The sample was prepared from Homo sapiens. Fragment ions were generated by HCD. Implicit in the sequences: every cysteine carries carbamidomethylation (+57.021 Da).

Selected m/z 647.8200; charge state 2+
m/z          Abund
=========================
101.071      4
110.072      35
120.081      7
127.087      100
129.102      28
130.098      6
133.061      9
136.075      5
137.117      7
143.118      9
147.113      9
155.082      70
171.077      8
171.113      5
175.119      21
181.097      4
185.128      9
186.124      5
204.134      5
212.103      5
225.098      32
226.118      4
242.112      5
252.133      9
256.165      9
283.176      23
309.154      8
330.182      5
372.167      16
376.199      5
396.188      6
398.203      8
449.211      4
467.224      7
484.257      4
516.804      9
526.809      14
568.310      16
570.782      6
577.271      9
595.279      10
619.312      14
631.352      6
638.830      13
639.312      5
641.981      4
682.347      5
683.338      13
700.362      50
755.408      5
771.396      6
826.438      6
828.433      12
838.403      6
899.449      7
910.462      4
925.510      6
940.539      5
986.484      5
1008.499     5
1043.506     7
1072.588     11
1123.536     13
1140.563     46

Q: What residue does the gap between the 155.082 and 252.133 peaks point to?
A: Subtraction gives 97.051, which matches the residue mass of proline (P) (97.053).

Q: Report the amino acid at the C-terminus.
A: N, that is, asparagine.

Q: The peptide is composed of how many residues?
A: Its length is 15 residues.

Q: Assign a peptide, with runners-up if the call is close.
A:
1. GPPGSAGAPGKDGLN [firm, 99%]

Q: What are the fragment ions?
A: 127.087 a2 | 133.061 y1 | 143.118 internal GL-CO | 155.082 b2 | 171.113 internal GL | 186.124 internal GK | 226.118 internal GAP | 242.112 internal PGS | 252.133 b3 | 283.176 internal PGK | 309.154 b4 | 396.188 b5 | 398.203 internal PGKD | 449.211 b6-H2O | 467.224 b6 | 568.310 internal PGKDGL | 570.782 y13^2 | 577.271 b8-H2O | 595.279 b8 | 619.312 y14^2 | 639.312 precursor-NH3^2 | 682.347 y7-H2O | 683.338 y7-NH3 | 700.362 y7 | 771.396 y8 | 828.433 y9 | 899.449 y10 | 986.484 y11 | 1043.506 y12 | 1123.536 y13-NH3 | 1140.563 y13

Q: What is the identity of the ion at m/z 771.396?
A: The signal at m/z 771.396 corresponds to y8, namely the last 8 residues (APGKDGLN), charge 1+.